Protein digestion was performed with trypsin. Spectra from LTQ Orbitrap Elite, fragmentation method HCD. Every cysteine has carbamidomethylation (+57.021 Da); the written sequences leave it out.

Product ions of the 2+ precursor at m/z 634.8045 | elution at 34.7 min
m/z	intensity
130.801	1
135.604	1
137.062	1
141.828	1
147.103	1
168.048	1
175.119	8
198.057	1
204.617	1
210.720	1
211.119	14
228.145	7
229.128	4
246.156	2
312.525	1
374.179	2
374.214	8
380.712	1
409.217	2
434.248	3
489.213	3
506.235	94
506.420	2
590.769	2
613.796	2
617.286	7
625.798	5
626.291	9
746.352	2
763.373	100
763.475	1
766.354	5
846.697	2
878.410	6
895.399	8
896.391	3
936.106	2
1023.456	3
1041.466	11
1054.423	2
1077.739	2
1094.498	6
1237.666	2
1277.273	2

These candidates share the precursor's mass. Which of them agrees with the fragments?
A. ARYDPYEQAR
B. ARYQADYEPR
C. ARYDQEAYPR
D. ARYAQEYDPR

It's A: ARYDPYEQAR.

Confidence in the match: 99%
Annotated peaks: y1 (175.12), b2-NH3 (211.12), b2 (228.15), y2-NH3 (229.13), y2 (246.16), b3-NH3 (374.18), y3 (374.21), b4-NH3 (489.21), b4 (506.24), y9-NH3²⁺ (590.77), precursor-H2O²⁺ (625.80), precursor-NH3²⁺ (626.29), y6-NH3 (746.35), y6 (763.37), b6 (766.35), y7 (878.41), b7 (895.40), b8 (1023.46), y8 (1041.47), b9 (1094.50)